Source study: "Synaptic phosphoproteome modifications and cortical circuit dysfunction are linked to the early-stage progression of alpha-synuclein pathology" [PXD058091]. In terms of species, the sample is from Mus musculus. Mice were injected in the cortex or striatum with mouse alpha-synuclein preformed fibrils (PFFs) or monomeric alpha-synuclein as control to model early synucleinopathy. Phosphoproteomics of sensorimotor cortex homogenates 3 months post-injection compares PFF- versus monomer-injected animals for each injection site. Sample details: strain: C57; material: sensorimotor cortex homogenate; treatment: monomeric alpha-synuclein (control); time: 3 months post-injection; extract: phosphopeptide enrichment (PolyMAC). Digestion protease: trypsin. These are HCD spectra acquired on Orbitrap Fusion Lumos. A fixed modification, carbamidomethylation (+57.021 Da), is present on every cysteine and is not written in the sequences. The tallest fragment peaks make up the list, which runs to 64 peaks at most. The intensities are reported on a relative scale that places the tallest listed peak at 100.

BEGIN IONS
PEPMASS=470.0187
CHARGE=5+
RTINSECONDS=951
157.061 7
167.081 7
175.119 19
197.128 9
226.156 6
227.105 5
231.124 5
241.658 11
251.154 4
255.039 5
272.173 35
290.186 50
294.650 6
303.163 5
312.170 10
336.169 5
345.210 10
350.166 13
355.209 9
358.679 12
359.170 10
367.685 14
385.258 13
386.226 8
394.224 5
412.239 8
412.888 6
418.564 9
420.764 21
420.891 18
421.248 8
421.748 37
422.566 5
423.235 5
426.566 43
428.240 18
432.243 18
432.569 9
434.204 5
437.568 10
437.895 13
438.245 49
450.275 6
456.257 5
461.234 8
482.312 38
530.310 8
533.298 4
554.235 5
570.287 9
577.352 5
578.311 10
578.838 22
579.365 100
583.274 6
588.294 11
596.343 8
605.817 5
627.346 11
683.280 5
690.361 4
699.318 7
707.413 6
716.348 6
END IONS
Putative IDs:
* QT[Phospho]IIDT[Phospho]VDPY[Phospho]PVGKPPLPR (0.70)
Measured neutral mass: 2345.057 Da
Matched peaks: y1 175.119, y2 272.173, y3 385.258, y4 482.312, y4^2 241.658, y5 579.365, y5^2 290.186